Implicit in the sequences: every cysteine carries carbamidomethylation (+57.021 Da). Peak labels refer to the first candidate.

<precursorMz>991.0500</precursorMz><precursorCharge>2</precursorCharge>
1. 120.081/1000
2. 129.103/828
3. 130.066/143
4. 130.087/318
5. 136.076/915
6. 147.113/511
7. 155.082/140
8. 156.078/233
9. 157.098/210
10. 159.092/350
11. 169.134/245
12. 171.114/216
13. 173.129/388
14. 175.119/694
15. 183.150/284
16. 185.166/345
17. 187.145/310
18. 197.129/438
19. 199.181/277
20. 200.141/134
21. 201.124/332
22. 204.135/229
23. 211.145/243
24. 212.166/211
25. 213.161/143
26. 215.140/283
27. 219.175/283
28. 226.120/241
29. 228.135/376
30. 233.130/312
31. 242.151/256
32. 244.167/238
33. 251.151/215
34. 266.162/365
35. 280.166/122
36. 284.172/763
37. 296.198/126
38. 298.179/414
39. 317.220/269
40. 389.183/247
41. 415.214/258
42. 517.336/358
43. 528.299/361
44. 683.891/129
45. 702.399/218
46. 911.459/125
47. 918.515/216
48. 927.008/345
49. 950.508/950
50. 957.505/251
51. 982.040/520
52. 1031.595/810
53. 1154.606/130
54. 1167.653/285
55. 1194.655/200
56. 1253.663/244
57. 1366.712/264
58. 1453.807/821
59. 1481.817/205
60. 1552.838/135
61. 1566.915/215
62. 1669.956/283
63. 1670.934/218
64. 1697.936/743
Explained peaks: 147.113: y1 +K, 284.172: y2 +H, 415.214: y3 +M, 528.299: y4 +L, 950.508: y8, 683.891: y11++ +LFR, 1481.817: y12 +D, 1552.838: y13 +A, 215.140: b2 +LT, 1031.595: b9, 1453.807: b13, 1566.915: b14 +L, 1697.936: b15 +M, 129.103: y1-H2O, 130.087: y1-NH3, 266.162: y2-H2O, 197.129: b2-H2O, 298.179: b3-H2O, 187.145: a2, 982.040: parent-H2O++, 183.150: int. PI-CO, 211.145: int. PI, 120.081: imm. F
Hits:
1. LTTLADLFRPPIDLMHK - 0.99
Modified residues: none
Molecular formula: C91H149N23O24S
Monoisotopic mass: 1980.0867 Da
Explained intensity: 50%
Backbone bonds with an ion: 9 of 16
From protein: UBX domain-containing protein 7 (UBXN7, O94888)
Observed mass: 1980.085 Da

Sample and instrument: Sample from Homo sapiens. Sample conditions: run type: fraction series; strain: HEK293; material: cells; dose: 250 µg peptide; fraction: 06. Digestion: trypsin. The method of fragmentation was HCD.